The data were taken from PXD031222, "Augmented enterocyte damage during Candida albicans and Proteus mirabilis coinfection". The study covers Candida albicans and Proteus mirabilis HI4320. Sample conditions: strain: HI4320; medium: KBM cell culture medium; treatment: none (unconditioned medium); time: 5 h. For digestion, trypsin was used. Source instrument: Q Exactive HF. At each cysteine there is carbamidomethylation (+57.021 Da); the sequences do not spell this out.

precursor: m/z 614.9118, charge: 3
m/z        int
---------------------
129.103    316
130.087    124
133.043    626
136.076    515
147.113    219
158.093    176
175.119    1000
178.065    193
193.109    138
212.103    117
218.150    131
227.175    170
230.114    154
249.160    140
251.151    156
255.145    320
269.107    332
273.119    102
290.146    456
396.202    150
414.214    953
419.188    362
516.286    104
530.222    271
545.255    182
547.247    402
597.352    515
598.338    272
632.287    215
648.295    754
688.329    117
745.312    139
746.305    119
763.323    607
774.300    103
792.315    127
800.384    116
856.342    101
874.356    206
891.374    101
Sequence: YLHMSCCQDTQEDR
P(correct): 0.99
Mods: only the fixed ones | Elemental formula: C72H111N23O28S3 | Theoretical neutral mass: 1841.7131 Da | Error: +0.3 ppm | Share of listed intensity explained: 74% | Bond coverage: 11 of 13 | Organism: Proteus mirabilis | Precursor neutral mass: 1841.714 Da | Order taken from the database: Y1-H3
Peak annotations: imm(C(cam)) = 133.043, imm(Y) = 136.076, y1-NH3 = 158.093, y1 = 175.119, int TQ-H2O = 212.103, int TQ = 230.114, a2 = 249.160, int LH = 251.151, int HM = 269.107, y2-NH3 = 273.119, y2 = 290.146, b3-H2O = 396.202, b3 = 414.214, y3 = 419.188, y4-NH3 = 530.222, b4 = 545.255, y4 = 547.247, b5 = 632.287, y5 = 648.295, y6-H2O = 745.312, y6 = 763.323, b6-H2O = 774.300, b6 = 792.315, y7-NH3 = 874.356, y7 = 891.374